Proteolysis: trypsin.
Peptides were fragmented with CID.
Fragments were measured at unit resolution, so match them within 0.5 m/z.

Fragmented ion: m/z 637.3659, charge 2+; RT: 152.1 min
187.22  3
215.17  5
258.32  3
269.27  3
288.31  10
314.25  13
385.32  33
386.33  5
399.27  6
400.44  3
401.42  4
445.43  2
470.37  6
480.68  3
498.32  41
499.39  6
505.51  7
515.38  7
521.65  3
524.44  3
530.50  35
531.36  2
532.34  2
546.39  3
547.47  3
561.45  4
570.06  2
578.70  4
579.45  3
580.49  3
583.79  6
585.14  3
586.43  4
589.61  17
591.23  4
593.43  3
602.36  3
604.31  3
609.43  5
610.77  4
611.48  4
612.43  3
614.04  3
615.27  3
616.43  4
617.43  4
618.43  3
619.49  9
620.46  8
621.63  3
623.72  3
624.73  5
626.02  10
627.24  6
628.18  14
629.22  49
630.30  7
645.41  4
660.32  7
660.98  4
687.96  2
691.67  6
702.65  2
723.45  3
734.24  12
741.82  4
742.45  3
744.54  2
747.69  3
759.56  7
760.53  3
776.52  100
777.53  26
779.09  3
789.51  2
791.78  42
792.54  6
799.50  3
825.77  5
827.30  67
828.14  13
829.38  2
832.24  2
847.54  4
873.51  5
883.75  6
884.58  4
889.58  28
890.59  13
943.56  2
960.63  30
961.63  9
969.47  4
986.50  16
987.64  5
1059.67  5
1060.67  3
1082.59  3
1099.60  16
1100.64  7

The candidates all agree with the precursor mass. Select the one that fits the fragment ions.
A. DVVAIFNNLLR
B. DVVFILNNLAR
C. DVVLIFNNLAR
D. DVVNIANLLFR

A, peptide DVVAIFNNLLR. The matched b and y ions number 21 for A, 8 for B, 10 for C and 9 for D.

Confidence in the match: secure
Assigned peaks: y(2) at 288.31, y(3) at 401.42, y(4) at 515.38, y(6) at 776.52, y(7) at 889.58, y(8) at 960.63, y(9) at 1059.67, y(9)++ at 530.50, b(2) at 215.17, b(3) at 314.25, b(4) at 385.32, b(5) at 498.32, b(6) at 645.41, b(8) at 873.51, b(9) at 986.50, b(10) at 1099.60, y(8)-NH3 at 943.56, b(7)-NH3 at 742.45, a(2) at 187.22, prec-H2O++ at 628.18, b(4) M+1 at 386.33, b(5) M+1 at 499.39, y(6) M+1 at 777.53, y(7) M+1 at 890.59, y(8) M+1 at 961.63, b(9) M+1 at 987.64, y(9) M+1 at 1060.67, b(10) M+1 at 1100.64